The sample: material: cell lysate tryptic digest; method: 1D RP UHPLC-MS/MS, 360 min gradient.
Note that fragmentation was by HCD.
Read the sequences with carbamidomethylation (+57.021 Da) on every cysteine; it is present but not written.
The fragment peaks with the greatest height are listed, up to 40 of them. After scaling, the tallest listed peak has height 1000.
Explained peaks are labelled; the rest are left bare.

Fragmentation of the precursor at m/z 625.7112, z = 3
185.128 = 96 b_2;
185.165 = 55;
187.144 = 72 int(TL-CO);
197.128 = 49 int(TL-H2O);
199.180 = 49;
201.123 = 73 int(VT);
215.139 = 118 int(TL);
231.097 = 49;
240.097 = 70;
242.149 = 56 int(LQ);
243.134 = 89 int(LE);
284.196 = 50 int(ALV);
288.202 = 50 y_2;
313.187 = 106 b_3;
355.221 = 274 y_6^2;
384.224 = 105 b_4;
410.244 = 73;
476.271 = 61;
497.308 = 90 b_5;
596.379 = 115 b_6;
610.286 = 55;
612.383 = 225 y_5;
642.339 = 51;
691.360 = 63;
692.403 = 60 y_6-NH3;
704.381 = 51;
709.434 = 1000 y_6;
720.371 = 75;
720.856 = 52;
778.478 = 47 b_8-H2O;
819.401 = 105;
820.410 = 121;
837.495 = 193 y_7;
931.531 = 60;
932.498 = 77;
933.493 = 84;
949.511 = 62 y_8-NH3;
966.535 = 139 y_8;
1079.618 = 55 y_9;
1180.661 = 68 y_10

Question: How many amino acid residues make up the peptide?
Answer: 17 residues long.

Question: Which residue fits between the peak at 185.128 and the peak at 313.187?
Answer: The match is glutamine (Q): gap 128.059, residue mass 128.059.

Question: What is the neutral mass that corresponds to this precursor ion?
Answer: Subtract 1.00728 from the m/z and multiply the result by 3: 1874.112 Da.

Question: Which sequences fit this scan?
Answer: ALQALVVTLEQPPNLLR
Confidence: secure, 99%

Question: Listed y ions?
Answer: y2, y5, y6, y7, y8, y9 and y10.